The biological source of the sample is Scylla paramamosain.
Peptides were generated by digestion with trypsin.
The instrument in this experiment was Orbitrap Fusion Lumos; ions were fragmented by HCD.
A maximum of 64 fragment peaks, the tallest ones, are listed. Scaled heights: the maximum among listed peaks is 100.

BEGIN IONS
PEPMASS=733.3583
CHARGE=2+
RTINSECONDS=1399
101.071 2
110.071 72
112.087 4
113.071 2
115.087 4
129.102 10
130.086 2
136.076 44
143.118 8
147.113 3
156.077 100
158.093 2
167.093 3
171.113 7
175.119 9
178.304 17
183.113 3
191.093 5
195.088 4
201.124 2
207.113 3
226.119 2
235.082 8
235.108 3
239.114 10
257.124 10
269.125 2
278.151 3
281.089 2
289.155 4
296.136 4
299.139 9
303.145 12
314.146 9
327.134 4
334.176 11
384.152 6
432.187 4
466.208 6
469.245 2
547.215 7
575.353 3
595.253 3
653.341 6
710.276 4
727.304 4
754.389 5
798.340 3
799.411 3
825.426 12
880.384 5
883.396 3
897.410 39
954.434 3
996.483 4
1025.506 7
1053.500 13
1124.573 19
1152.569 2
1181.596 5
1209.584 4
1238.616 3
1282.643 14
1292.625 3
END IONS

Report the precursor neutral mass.
Neutral mass = 2 × (m/z − 1.00728) = 1464.702 Da.

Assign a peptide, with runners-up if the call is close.
- VAYYREDVGVGTH (0.99)

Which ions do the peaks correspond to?
y1 (156.08) | immonium H (110.07) | immonium Y (136.08) | b7 (897.41) | a10 (1124.57) | b9 (1053.50) | b3 (334.18) | y2-H2O (239.11) | y2 (257.12) | int(YY-CO) (299.14) | y3 (314.15) | a2 (143.12) | b2 (171.11) | a9 (1025.51) | b5 (653.34) | a11 (1181.60) | b7-NH3 (880.38) | y3-H2O (296.14) | immonium R-NH3 (112.09) | b8 (996.48) | int(YY) (327.13) | b11 (1209.58) | int(AY-CO) (207.11) | b12-H2O (1292.63) | int(AY) (235.11) | b10 (1152.57)

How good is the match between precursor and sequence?
We calculate m/z 733.3571, so the error is +1.6 ppm.